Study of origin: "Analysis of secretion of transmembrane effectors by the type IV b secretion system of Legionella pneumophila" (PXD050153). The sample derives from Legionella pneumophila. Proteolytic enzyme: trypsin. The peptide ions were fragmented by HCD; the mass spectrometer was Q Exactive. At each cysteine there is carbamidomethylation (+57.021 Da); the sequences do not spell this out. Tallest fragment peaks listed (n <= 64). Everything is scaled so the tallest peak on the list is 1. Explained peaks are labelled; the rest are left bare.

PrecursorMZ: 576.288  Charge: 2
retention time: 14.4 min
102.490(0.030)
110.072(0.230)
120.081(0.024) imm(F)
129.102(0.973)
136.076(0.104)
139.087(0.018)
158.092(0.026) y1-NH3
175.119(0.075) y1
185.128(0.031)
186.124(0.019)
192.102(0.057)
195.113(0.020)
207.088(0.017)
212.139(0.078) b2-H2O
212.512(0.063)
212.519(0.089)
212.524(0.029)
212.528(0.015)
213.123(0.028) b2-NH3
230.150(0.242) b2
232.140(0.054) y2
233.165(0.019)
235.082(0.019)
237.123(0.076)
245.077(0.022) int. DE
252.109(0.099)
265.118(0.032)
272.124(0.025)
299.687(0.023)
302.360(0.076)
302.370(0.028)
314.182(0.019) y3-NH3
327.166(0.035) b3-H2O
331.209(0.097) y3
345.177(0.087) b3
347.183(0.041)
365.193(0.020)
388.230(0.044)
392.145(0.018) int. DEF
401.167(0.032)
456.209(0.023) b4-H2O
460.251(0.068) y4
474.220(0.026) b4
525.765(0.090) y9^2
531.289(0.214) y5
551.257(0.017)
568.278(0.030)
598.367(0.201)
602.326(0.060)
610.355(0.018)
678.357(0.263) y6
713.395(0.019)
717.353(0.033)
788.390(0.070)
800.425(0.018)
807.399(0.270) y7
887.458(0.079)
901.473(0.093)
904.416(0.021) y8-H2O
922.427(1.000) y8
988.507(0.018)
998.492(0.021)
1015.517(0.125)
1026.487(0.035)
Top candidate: TKDEFAEVGR, probability 0.99
Modified residues: none | Chemical formula: C49H78N14O18 | Share of listed intensity explained: 48%